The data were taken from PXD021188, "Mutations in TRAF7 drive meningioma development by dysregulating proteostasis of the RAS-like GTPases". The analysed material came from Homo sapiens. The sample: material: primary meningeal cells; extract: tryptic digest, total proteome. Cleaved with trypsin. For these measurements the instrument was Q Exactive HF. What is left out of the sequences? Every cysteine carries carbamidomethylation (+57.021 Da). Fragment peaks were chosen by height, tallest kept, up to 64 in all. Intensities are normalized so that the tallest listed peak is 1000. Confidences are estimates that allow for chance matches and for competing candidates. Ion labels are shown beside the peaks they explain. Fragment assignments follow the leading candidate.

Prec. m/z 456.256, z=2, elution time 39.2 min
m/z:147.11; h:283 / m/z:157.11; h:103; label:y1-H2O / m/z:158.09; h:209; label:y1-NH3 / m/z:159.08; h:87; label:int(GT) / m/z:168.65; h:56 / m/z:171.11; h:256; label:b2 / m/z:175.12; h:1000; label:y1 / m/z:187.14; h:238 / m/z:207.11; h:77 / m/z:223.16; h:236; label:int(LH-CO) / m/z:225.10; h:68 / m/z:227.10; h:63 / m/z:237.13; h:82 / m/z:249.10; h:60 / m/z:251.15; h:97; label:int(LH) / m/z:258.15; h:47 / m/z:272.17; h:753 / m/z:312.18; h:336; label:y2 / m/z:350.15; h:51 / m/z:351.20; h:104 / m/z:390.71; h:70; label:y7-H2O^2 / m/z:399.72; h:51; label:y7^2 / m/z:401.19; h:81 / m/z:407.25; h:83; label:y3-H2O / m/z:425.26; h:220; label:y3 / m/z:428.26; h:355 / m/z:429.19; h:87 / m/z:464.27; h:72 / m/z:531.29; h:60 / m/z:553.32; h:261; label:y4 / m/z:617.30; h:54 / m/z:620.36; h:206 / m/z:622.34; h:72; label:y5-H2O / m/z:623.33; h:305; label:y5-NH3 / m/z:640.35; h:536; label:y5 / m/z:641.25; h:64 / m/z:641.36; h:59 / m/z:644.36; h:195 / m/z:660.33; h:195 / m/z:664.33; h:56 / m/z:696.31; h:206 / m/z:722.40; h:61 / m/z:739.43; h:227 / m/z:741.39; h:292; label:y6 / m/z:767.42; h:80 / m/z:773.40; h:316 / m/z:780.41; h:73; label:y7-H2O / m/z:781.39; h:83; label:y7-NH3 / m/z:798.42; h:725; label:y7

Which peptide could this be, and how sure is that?
1. LGTSQLHR [0.99]

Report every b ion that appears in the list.
b2.

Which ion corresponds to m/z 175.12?
The m/z 175.12 peak is y1, meaning the last residue (R), charge 1+.